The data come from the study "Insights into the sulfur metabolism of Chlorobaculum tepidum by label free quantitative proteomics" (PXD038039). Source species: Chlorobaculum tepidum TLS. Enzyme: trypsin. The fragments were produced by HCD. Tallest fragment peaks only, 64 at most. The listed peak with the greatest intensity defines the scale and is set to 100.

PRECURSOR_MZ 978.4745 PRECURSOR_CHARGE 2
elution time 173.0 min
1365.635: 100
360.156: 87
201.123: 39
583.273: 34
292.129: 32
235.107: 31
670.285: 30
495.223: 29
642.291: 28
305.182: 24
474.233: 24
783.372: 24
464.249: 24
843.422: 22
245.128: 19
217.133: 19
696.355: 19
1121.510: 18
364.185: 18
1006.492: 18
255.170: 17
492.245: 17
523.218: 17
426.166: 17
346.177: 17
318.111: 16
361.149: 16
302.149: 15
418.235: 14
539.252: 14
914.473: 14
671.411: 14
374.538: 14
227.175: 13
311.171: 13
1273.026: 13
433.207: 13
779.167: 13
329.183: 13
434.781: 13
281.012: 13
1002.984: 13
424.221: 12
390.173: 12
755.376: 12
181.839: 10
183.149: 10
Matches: {"SLYAGVPFDYFLYDSAK": 0.99}
Modified residues: none; Molecular formula: C95H130N18O27; Calculated monoisotopic mass: 1954.9353 Da; Mass error: -0.4 ppm; Share of listed intensity explained: 60%; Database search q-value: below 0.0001; Order not shown by the fragments: S1-L2, A4-G5, P7-F8, Y13-D14, S15-K17
Matched peaks:
* 201.123 = b2
* 292.129 = internal-YAG
* 305.182 = y3
* 346.177 = b3-H2O
* 360.156 = internal-PFD
* 364.185 = b3
* 424.221 = internal-YFL
* 426.166 = internal-FDY
* 464.249 = a5
* 474.233 = b5-H2O
* 492.245 = b5
* 523.218 = internal-PFDY
* 539.252 = internal-DYFL
* 583.273 = y5
* 670.285 = internal-PFDYF
* 696.355 = y6
* 783.372 = internal-PFDYFL
* 843.422 = y7
* 1006.492 = y8
* 1121.510 = y9
* 1365.635 = y11